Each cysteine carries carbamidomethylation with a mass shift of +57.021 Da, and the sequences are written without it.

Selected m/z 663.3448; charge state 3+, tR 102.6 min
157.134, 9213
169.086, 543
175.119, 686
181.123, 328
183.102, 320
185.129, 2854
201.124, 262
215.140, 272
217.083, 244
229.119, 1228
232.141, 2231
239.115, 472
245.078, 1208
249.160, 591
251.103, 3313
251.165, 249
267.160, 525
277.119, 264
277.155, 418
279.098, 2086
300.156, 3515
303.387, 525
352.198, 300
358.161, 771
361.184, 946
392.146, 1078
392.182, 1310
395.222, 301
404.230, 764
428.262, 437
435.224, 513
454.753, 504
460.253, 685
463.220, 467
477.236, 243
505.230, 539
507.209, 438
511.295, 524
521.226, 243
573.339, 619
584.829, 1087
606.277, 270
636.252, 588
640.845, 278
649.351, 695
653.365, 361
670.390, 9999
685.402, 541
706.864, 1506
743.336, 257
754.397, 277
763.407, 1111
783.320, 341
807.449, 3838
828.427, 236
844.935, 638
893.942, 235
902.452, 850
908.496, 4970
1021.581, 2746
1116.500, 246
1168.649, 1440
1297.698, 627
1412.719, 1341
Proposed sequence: AIDYLDEFLTHPLVEGR, high
Chemical formula: C91H138N22O28
Calculated mass: 1987.0051 Da
Mass error: +3.8 ppm
Intensity explained: 92%
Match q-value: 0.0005
Protein match: Digeranylgeranylglycerophospholipid reductase (MMP0388, Q6M083)
Taxon: Methanococcus maripaludis
Observed mass: 1987.013 Da
Order not fixed by the main ion series: A1-I2
Fragment ions: a2 = 157.134; y1 = 175.119; b2 = 185.129; int ID-CO = 201.124; int LT = 215.140; int DE-CO = 217.083; int ID = 229.119; y2 = 232.141; int TH = 239.115; int DE = 245.078; int YL-CO = 249.160; int DY-CO = 251.103; int EF = 277.119; int YL = 277.155; int DY = 279.098; b3 = 300.156; int LTH = 352.198; int LDE = 358.161; y3 = 361.184; int DEF = 392.146; int IDY = 392.182; y7-H2O^2 = 395.222; y7^2 = 404.230; a4 = 435.224; y8^2 = 454.753; y4 = 460.253; b4 = 463.220; int LDEF = 505.230; int DYLD = 507.209; y9^2 = 511.295; int YLDE = 521.226; y5 = 573.339; y10^2 = 584.829; y11^2 = 649.351; y6-NH3 = 653.365; y6 = 670.390; y12^2 = 706.864; y13-H2O^2 = 754.397; y13^2 = 763.407; y7 = 807.449; y14^2 = 844.935; y15-NH3^2 = 893.942; y15^2 = 902.452; y8 = 908.496; y9 = 1021.581; y10 = 1168.649; y11 = 1297.698; y12 = 1412.719

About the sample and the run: Source species: Methanococcus maripaludis. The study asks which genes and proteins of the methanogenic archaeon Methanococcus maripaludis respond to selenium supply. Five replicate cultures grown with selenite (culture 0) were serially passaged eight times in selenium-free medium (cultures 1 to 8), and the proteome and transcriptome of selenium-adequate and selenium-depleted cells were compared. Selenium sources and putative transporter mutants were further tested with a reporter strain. enzyme=trypsin. Acquired on Q Exactive with HCD.